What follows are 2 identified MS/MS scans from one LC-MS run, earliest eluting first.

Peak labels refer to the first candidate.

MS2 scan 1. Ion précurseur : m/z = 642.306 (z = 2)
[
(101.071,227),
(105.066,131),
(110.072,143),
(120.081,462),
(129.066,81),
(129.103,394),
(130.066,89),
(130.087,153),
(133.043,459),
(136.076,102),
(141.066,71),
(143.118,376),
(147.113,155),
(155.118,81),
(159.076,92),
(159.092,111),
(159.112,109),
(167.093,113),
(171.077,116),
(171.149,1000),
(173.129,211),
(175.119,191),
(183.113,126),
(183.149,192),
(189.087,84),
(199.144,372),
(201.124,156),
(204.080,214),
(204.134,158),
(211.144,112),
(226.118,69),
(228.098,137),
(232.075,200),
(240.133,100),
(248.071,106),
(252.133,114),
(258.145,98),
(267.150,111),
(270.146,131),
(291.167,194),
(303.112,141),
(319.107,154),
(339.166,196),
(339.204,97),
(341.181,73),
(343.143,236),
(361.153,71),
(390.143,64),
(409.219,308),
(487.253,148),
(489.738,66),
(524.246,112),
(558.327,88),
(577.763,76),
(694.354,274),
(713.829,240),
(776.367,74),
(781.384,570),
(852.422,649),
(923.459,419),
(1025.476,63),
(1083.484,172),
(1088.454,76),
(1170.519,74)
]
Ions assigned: 175.119 -> y1 | 409.219 -> y3 | 524.246 -> y4 | 694.354 -> y6 | 781.384 -> y7 | 852.422 -> y8 | 923.459 -> y9 | 1083.484 -> y10 | 1170.519 -> y11 | 201.124 -> b2 | 361.153 -> b3 | 339.166 -> y6-NH3++ | 183.113 -> b2-H2O | 343.143 -> b3-H2O | 173.129 -> a2 | 240.133 -> int SGI-H2O | 258.145 -> int SGI | 303.112 -> int C[+57.0215]AA | 319.107 -> int SC[+57.0215]A | 390.143 -> int SC[+57.0215]AA | 120.081 -> immonium F | 133.043 -> immonium C(cam)
Matches:
1) LSC[+57.0215]AASGIDFSR, near certain, 99%
Share of listed intensity explained: 44% | Bond coverage: 9 of 11

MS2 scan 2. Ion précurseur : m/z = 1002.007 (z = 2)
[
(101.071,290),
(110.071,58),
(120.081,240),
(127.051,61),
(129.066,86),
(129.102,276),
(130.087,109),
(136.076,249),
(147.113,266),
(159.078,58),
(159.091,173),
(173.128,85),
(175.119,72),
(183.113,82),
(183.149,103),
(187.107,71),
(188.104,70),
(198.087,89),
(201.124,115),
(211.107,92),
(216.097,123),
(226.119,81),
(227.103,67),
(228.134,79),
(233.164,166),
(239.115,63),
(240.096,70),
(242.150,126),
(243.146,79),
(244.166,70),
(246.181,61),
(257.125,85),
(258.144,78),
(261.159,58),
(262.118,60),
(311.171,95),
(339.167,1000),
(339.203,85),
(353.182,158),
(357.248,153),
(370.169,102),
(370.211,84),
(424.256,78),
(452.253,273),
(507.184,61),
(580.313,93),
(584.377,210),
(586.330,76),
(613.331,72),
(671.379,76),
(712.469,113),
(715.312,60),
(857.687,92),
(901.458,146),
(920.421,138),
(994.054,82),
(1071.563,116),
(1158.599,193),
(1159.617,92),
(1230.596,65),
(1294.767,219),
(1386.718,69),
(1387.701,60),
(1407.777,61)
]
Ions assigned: 147.113 -> y1 | 357.248 -> y3 | 671.379 -> y6 | 901.458 -> y8 | 1071.563 -> y10 | 1158.599 -> y11 | 1386.718 -> y13 | 261.159 -> b2 | 129.102 -> y1-H2O | 130.087 -> y1-NH3 | 243.146 -> b2-H2O | 715.312 -> b7-NH3 | 233.164 -> a2 | 258.144 -> int LSG | 120.081 -> immonium F
Matches:
1) IFNNGADLSGITEENAPLK, very likely, 90%
Share of listed intensity explained: 26% | Bond coverage: 8 of 18

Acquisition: Peptides were produced with trypsin as the protease. Mass spectrometer Q Exactive HF, fragmentation HCD.